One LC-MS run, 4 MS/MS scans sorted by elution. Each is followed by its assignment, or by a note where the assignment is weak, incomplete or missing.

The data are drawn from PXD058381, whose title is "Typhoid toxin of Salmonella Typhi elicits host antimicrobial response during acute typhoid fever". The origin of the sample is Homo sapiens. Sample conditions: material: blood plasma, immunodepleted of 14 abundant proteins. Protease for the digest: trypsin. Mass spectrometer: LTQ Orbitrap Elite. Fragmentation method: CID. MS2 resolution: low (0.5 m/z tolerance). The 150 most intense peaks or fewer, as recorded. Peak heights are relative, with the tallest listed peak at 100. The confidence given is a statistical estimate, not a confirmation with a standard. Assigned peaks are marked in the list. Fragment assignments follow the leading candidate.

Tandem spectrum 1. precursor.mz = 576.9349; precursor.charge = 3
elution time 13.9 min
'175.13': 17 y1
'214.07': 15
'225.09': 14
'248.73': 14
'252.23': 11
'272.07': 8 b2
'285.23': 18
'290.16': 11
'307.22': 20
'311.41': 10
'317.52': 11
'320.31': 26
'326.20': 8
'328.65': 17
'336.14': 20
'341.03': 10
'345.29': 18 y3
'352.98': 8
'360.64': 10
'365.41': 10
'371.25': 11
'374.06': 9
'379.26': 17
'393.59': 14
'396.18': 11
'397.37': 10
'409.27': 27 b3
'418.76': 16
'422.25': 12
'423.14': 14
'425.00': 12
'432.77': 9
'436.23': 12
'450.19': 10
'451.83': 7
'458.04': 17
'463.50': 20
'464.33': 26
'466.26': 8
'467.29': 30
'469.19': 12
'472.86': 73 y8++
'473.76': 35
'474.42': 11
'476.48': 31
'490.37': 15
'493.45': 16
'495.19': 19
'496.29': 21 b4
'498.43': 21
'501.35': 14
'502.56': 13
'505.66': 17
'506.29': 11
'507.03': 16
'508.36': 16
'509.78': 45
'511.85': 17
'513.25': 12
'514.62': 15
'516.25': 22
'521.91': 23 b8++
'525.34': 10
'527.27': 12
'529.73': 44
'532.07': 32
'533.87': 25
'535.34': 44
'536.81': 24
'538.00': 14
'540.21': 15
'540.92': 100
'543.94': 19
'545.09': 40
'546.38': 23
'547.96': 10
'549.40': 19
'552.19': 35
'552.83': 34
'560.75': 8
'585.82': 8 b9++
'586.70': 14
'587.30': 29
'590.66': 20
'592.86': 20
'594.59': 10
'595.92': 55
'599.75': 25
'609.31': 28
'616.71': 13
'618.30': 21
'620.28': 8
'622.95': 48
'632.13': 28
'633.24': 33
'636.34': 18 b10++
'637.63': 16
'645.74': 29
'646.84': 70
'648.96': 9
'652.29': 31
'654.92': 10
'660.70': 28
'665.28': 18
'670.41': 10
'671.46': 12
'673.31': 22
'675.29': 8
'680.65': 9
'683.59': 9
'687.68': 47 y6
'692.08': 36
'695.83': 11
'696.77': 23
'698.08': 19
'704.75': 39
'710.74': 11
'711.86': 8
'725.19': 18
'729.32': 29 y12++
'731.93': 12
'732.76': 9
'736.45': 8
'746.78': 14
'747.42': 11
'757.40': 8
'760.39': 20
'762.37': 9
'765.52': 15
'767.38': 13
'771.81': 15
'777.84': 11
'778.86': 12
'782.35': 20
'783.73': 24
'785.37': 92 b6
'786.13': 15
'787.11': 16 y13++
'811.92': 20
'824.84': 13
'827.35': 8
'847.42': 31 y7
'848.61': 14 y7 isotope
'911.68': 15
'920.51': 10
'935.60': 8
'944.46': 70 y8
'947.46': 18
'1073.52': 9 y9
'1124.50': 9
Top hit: RN[Deamidated]HSC[Carbamidomethyl]EPC[Carbamidomethyl]QTLAVR
Probability correct: 0.90
Other candidates: R[Deamidated]NHSC[Carbamidomethyl]EPC[Carbamidomethyl]QTLAVR (0.10)
The doubt is over which residue is modified.
Elemental formula: C68H113N25O24S2; Monoisotopic mass: 1727.7832 Da; Protein: Coagulation factor XII (F12, P00748); Taxon: Homo sapiens; Measured neutral mass: 1727.783 Da; Stretches of unproven order: A12-V13

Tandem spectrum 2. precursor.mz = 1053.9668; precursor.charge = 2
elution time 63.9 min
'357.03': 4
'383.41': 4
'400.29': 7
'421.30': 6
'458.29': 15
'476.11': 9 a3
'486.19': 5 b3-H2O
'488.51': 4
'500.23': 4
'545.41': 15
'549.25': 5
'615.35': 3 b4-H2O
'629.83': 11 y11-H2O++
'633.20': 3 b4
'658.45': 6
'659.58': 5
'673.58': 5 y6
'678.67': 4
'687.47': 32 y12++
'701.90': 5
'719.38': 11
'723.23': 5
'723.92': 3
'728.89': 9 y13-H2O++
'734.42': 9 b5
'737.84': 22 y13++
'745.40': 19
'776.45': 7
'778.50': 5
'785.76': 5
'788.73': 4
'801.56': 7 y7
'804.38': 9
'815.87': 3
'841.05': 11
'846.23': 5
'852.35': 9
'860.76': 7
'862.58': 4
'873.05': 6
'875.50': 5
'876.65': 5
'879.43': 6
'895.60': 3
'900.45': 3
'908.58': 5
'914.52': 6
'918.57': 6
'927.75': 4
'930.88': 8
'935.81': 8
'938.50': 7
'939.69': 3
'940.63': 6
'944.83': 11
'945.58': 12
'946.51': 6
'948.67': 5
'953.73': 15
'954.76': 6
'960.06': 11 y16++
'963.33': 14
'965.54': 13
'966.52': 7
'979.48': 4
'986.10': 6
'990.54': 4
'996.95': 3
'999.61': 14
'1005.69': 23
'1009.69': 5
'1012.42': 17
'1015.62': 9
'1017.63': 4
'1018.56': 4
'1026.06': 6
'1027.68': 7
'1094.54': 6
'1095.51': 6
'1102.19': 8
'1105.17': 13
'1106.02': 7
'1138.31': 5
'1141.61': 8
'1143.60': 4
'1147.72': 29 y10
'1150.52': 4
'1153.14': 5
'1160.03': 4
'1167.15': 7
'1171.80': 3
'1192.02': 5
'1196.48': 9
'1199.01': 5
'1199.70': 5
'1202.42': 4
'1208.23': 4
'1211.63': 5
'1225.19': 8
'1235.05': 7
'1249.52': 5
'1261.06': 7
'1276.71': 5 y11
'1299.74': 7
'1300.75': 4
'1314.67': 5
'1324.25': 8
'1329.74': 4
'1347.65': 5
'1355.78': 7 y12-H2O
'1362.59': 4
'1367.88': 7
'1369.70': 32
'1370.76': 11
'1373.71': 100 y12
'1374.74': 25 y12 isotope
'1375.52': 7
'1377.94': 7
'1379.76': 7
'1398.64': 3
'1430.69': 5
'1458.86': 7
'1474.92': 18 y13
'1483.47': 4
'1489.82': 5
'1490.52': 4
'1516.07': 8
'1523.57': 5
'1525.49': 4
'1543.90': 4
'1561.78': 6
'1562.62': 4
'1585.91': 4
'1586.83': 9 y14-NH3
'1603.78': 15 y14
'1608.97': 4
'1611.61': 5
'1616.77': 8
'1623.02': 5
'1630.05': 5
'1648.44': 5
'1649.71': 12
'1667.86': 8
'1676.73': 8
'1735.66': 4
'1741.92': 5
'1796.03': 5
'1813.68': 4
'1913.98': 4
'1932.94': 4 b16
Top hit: [Formyl]-C[Carbamidomethyl]EWETPEGC[Carbamidomethyl]EQVLTGKR
Probability correct: 0.80
Measured neutral mass: 2105.919 Da

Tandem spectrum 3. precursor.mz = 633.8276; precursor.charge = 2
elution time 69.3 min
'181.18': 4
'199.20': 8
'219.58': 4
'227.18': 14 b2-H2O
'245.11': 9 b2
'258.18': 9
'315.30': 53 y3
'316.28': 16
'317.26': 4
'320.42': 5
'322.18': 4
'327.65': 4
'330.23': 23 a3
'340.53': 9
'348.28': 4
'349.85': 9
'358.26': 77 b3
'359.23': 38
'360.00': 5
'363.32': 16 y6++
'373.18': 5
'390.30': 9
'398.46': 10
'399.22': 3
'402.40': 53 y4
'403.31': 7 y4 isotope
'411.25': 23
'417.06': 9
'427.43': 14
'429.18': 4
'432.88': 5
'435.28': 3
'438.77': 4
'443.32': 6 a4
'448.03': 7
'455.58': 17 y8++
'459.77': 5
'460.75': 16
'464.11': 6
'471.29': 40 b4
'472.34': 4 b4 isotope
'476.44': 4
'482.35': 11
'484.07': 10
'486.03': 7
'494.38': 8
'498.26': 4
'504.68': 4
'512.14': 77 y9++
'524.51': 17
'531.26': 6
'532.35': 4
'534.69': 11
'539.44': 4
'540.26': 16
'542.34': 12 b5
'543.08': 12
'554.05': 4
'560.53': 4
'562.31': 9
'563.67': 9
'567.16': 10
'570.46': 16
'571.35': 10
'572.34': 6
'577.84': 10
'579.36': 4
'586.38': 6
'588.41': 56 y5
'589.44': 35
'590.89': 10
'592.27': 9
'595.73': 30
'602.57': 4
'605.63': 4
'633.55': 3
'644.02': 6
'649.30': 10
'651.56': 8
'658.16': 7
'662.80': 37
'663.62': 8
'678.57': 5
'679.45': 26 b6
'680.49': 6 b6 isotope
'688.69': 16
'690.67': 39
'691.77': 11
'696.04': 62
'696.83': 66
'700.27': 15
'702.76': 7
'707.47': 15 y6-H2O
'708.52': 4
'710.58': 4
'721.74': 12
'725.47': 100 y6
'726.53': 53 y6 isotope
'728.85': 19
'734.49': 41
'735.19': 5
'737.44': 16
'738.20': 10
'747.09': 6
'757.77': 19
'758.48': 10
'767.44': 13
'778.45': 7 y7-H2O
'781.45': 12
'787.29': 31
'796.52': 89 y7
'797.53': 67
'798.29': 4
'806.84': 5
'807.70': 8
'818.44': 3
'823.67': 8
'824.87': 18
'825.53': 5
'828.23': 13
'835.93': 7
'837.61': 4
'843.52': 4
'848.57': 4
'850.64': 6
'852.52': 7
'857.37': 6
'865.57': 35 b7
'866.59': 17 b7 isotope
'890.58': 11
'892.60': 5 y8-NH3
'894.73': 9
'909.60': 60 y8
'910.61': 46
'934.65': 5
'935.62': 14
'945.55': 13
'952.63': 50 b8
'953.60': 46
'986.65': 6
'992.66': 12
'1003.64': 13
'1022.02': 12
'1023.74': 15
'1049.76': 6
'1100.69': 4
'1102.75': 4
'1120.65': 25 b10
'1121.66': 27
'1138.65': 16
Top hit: [Formyl]-SEILAHWSPAK
Probability correct: 0.85
Other candidates: S[Formyl]EILAHWSPAK (0.05)
The doubt is over which residue is modified.
Elemental formula: C58H87N15O17; Monoisotopic mass: 1265.6404 Da; Protein: Apolipoprotein B-100 (APOB, P04114); Taxon: Homo sapiens; Measured neutral mass: 1265.641 Da; Stretches of unproven order: S1-E2, P9-A10

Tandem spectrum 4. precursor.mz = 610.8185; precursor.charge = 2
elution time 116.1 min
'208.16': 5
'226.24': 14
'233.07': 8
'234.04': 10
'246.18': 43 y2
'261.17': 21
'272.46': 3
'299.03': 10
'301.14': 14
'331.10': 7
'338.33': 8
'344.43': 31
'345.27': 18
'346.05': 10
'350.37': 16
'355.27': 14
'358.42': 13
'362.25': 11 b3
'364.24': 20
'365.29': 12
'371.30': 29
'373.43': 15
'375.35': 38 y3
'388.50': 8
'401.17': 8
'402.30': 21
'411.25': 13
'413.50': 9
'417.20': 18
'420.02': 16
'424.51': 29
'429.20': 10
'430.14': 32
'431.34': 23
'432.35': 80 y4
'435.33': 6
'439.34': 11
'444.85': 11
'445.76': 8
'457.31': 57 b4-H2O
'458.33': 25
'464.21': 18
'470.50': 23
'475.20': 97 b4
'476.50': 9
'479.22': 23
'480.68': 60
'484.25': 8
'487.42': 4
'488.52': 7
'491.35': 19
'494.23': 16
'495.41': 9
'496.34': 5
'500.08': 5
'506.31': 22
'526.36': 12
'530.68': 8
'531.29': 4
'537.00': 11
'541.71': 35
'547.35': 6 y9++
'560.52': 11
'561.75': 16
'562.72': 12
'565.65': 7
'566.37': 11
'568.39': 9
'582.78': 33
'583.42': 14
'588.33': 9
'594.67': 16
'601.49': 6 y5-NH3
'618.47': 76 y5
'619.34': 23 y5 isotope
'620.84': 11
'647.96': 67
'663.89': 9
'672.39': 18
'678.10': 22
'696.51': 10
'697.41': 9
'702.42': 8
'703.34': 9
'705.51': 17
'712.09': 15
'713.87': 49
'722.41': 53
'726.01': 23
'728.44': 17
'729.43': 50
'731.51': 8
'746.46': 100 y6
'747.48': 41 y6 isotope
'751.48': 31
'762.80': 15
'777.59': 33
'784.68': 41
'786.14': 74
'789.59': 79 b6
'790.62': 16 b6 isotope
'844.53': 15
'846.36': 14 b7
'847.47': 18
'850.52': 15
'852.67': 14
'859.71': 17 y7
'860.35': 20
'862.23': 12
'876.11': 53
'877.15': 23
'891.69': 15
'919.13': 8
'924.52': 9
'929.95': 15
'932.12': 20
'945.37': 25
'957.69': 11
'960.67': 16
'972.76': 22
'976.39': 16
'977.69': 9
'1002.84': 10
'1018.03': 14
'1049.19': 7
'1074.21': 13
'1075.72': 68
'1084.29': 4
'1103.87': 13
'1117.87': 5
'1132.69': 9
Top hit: [Formyl]-VFSLQWGEVK
Probability correct: 0.90
Elemental formula: C58H85N13O16; Monoisotopic mass: 1219.6237 Da; Protein: Complement factor I (CFI, P05156); Taxon: Homo sapiens; Measured neutral mass: 1219.622 Da; Stretches of unproven order: F2-S3, V9-K10